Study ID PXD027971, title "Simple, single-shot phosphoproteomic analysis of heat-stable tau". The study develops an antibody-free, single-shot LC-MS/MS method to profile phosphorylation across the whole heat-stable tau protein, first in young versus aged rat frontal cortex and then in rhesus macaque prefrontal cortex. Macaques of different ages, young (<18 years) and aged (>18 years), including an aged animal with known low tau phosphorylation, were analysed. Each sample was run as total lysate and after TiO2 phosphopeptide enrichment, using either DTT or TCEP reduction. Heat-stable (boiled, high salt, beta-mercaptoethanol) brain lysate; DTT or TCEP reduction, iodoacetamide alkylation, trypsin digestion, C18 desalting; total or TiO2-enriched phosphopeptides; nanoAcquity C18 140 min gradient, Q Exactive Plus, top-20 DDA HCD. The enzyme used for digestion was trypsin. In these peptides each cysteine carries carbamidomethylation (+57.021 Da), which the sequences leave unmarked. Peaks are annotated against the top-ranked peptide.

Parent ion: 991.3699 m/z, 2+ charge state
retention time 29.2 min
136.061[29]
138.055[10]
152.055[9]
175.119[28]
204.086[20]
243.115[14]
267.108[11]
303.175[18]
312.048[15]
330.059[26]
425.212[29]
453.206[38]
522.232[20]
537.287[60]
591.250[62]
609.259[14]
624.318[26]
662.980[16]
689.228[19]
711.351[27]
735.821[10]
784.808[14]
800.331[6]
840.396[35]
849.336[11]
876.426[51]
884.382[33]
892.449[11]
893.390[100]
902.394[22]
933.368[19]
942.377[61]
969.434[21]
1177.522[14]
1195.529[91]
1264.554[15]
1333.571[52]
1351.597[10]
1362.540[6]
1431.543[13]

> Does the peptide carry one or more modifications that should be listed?
Yes, the peptide bears phosphorylation on S5 and phosphorylation on S6.

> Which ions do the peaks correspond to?
| m/z | ion |
|---|---|
| 175.119 | y1 |
| 267.108 | int. EH |
| 303.175 | y2 |
| 425.212 | a4 |
| 453.206 | b4 |
| 522.232 | b5-H3PO4 |
| 537.287 | y4 |
| 624.318 | y5 |
| 689.228 | b6-H3PO4 |
| 711.351 | y6 |
| 784.808 | y13-H3PO4^2 |
| 840.396 | y7 |
| 849.336 | y14-H3PO4^2 |
| 942.377 | p-H3PO4^2 |
| 969.434 | y8 |
| 1177.522 | y10-H2O |
| 1195.529 | y10 |
| 1264.554 | y11-H3PO4 |
| 1362.540 | y11 |
| 1431.543 | y12-H3PO4 |

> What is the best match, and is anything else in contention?
VSEHS[+79.9663]S[+79.9663]PEEESSPHQR (very strong)

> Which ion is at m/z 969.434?
m/z 969.434, ion y8, the last 8 residues (EESSPHQR), charge 1+.

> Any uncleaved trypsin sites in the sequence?
The peptide contains none.

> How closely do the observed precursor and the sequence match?
Calc. m/z 991.3699, error 0.0 ppm.

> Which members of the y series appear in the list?
y1, y2, y4, y5, y6, y7, y8, y10 and y11.